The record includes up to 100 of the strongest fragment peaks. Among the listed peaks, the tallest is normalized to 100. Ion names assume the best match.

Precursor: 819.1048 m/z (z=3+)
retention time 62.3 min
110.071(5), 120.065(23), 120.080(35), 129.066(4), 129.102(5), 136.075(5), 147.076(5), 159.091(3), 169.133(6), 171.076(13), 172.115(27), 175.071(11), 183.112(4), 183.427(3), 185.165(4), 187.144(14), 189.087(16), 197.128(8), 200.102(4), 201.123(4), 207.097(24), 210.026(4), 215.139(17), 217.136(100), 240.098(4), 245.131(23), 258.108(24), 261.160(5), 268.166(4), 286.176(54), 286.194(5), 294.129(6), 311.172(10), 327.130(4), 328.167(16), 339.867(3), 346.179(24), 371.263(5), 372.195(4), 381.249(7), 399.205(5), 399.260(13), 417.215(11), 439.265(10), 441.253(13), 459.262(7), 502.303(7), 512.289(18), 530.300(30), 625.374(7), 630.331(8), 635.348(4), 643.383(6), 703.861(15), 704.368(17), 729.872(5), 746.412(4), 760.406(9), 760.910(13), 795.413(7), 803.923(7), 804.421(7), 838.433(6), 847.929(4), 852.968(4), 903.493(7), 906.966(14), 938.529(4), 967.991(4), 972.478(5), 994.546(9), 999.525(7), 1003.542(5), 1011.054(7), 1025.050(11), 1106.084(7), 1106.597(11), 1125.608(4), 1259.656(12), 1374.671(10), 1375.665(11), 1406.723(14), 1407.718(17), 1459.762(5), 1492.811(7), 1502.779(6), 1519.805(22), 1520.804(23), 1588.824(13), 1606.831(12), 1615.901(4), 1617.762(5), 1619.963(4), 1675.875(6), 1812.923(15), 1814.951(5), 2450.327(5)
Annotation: a2 at 217.136, int(TLA) at 286.176, imm F at 120.080, b5 at 530.300, y2 at 207.097, b3 at 346.179, b2 at 245.131, y1 at 120.065, b5-H2O at 512.289, b3-H2O at 328.167, y2-H2O at 189.087, y16 at 1812.923, y16 2+ at 906.966, int(ITLA) at 399.260, b4-H2O at 441.253, b18 2+ at 1025.050, y12 M+1 at 1375.665, y12 at 1374.671, int(PVN) at 311.172, int(PVNK) at 439.265, int(AIPV) at 381.249, y20 2+ at 1106.084, b4 at 459.262, b6-H2O at 625.374, a5 at 502.303, b6 at 643.383, y3 at 294.129, int(TLA-H2O) at 268.166
Sequence: MITLAIPVNKPGRFESFFLSST
Match probability: 99%
Alternatives: none
Modifications: none | Theoretical neutral mass: 2454.2981 Da | Precursor neutral mass: 2454.293 Da

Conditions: Recorded for this sample: organism: Glycine max; material: soybean protein isolate; extract: alkaline extraction, acid precipitation, soluble at pH 7.2, ultrafiltration 3 kDa. Enzymatic digestion was performed using trypsin. Instrument: Orbitrap Exploris 480, HCD.